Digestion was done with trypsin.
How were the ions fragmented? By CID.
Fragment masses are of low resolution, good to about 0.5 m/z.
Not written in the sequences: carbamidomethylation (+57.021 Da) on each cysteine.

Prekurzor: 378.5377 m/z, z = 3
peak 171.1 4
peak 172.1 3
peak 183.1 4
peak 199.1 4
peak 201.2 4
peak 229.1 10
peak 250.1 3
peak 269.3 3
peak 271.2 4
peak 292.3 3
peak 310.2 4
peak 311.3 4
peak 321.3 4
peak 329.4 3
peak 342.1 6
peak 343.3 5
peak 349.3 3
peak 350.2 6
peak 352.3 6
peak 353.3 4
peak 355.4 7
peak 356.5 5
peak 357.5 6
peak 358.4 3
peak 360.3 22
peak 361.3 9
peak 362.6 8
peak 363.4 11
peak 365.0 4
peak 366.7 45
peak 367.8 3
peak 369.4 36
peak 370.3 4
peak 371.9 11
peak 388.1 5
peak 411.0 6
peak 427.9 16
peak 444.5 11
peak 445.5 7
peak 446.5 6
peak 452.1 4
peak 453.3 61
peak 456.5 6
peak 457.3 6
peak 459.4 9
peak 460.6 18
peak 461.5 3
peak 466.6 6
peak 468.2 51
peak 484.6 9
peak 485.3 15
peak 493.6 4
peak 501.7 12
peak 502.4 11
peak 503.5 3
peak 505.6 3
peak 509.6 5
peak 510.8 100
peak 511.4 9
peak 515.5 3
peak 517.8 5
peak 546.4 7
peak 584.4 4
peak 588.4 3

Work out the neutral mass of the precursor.
Evaluating 3 × (m/z − 1.00728) gives 1132.591 Da.

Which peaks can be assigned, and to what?
mz,ion
459.4,y4
546.4,y5 +S
453.3,y8^2 +NNM
510.8,y9^2 +D
229.1,b2 +LD
457.3,b4 +NN
588.4,b5 +M
444.5,y8-18^2
485.3,b9-18^2

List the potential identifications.
#1 LDNNMSALKK | 99%

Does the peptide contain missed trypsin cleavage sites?
Missed cleavage count: 1; located after K9.